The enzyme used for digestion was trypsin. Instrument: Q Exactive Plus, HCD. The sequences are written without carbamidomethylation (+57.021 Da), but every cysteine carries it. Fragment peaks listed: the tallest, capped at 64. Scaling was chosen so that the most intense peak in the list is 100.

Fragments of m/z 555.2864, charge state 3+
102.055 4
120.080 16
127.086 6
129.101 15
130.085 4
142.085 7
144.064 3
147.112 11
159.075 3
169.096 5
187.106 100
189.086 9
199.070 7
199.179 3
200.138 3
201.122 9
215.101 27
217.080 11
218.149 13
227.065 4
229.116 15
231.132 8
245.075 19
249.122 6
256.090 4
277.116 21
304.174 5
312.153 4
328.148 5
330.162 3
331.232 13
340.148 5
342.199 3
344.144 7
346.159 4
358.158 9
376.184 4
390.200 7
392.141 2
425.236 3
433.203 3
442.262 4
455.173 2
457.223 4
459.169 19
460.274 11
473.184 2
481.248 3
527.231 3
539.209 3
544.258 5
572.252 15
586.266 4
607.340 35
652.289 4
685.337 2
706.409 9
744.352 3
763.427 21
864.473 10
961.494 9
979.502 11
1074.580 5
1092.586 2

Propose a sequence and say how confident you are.
DVEDLLDTGVFELAK
Estimated confidence: 99%

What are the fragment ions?
187.11 -> a2; 607.34 -> y5; 215.10 -> b2; 763.43 -> y7; 277.12 -> int. FE; 459.17 -> b4; 245.08 -> int. ED; 120.08 -> imm. F; 129.10 -> y1-H2O; 229.12 -> int. VE; 572.25 -> b5; 331.23 -> y3; 218.15 -> y2; 460.27 -> y4; 217.08 -> int. DT; 979.50 -> y9; 147.11 -> y1; 864.47 -> y8; 358.16 -> int. EDL; 201.12 -> y2-NH3; 961.49 -> y9-H2O; 706.41 -> y6; 189.09 -> int. DT-CO; 390.20 -> int. FEL; 199.07 -> int. DT-H2O; 344.14 -> b3; 249.12 -> int. FE-CO; 1074.58 -> y10-H2O; 304.17 -> y5^2+; 544.26 -> a5; 340.15 -> int. EDL-H2O; 312.15 -> int. LDT-H2O; 130.09 -> y1-NH3; 457.22 -> int. VEDL; 376.18 -> int. VFE; 227.07 -> int. ED-H2O; 102.06 -> imm. E; 442.26 -> y4-H2O; 159.08 -> int. TG; 342.20 -> int. DLL; 433.20 -> int. GVFE; 481.25 -> y9-H2O^2+; 330.16 -> int. LDT; 200.14 -> y2-H2O; 1092.59 -> y10; 685.34 -> b6

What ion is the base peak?
m/z 187.106, ion a2, the first 2 residues (DV), charge 1+, minus CO.